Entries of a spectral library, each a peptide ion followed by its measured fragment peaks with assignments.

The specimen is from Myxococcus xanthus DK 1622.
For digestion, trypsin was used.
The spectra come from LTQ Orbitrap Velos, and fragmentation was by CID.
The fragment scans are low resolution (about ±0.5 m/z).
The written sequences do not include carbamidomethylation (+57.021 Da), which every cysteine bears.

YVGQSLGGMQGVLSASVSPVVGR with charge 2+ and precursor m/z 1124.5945
527.44 | 26 y5+
572.38 | 22
614.28 | 100 y6+
685.61 | 23
712.50 | 11
713.64 | 31 y7+
739.32 | 14
753.39 | 29
767.43 | 13
800.55 | 55 y8+
821.49 | 18
843.47 | 12
846.50 | 16
852.61 | 17
871.47 | 27 y9+
875.51 | 15 b9-H2O+
877.53 | 19
885.66 | 12
896.63 | 12
909.46 | 27
921.51 | 13
922.57 | 17
958.51 | 68 y10+
959.49 | 18 y10+ isotope
965.16 | 18 y20++
984.75 | 14
993.62 | 27 a10+ or y21++
1009.67 | 23
1017.52 | 19
1021.70 | 25 b10+
1035.73 | 33
1040.12 | 15
1040.72 | 29
1050.01 | 11
1060.77 | 56
1071.46 | 21 y11+
1072.21 | 57
1078.54 | 13 b11+
1080.61 | 19
1088.70 | 15
1089.66 | 15
1106.62 | 74
1107.47 | 40
1170.93 | 23 y12+
1172.72 | 20
1178.56 | 15
1227.75 | 58 y13+
1272.79 | 12 b13-H2O+
1290.86 | 12 b13+
1305.18 | 17
1355.87 | 57 y14+
1359.76 | 12 b14-H2O+
1363.74 | 23
1448.91 | 32 b15+
1543.97 | 26 y16+
1600.83 | 66 y17+
1616.84 | 20 b17-H2O+
1634.95 | 52 b17+
1704.07 | 27 b18-H2O+
1705.20 | 13 b18-H2O+ isotope
1714.08 | 17 y18+
1721.91 | 24 b18+
1801.07 | 17 y19+
1864.78 | 12
Confidence in the match: very high, 99%

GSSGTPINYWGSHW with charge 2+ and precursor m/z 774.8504
336.21 | 5
354.15 | 9
372.14 | 17 b5-H2O+
390.12 | 13 b5+
469.41 | 4
486.26 | 17 y4+
487.32 | 4
491.26 | 6
512.48 | 4
536.29 | 5
580.47 | 12 y9++
582.38 | 13 b7-H2O+
587.27 | 5
600.35 | 6 b7+
601.32 | 19
627.29 | 9
642.35 | 5
643.40 | 7
650.51 | 7
653.79 | 6
657.35 | 4
659.27 | 19 y11++
661.37 | 5
663.71 | 5
670.29 | 5
672.34 | 31 y5+
673.32 | 9 y5+ isotope
678.30 | 4
688.31 | 4
694.33 | 9
697.71 | 5
702.60 | 5
703.54 | 4
714.54 | 4
729.14 | 5
730.27 | 11
739.36 | 9
745.41 | 8
746.63 | 6
747.65 | 9
748.55 | 8
756.42 | 15
757.25 | 49
758.40 | 11
759.88 | 5
763.33 | 4
765.08 | 4
765.80 | 14 precursor-H2O++
835.51 | 11 y6+
859.65 | 13
860.43 | 7
877.50 | 13 b9+
878.51 | 5 b9+ isotope
914.68 | 4
930.57 | 4
948.45 | 21
949.46 | 17 y7+
950.61 | 9 y7+ isotope
1031.59 | 4
1045.41 | 5
1046.47 | 7 b10-NH3+
1063.56 | 8 b10+
1159.57 | 100 y9+
1160.55 | 40 y9+ isotope
Confidence in the match: very high, 99%

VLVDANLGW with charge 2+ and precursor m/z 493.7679
185.26 | 14 a2+
188.11 | 46
205.23 | 49 y1+
213.09 | 26 b2+
228.29 | 21
244.23 | 14
248.25 | 18
249.25 | 49
262.13 | 78 y2+
285.20 | 27
312.39 | 21 b3+
328.23 | 16
346.24 | 13
347.42 | 24
351.21 | 13
357.36 | 13
362.23 | 12
363.15 | 15
364.29 | 11
375.24 | 39 y3+
379.26 | 19
380.24 | 25
381.25 | 21
394.12 | 11
395.15 | 14
397.20 | 13
399.25 | 44
408.20 | 12
420.41 | 13
422.26 | 22
427.35 | 32 b4+
430.10 | 13
435.62 | 13
437.37 | 14
447.19 | 15
448.26 | 17
449.29 | 25
450.38 | 27
464.67 | 17
465.31 | 26
466.24 | 56
470.31 | 15
471.24 | 34
472.34 | 19
475.24 | 58
476.26 | 100
477.42 | 34
480.28 | 12 b5-H2O+
484.15 | 17
485.00 | 44 precursor-H2O++
560.50 | 19
612.35 | 67 b6+
613.54 | 14 b6+ isotope
675.32 | 36 y6+
708.60 | 40
725.53 | 69 b7+
726.57 | 18 b7+ isotope
760.54 | 11
764.50 | 17 b8-H2O+
765.46 | 68
774.63 | 23
782.52 | 91 b8+
783.77 | 20
800.53 | 12
Confidence in the match: very high, 99%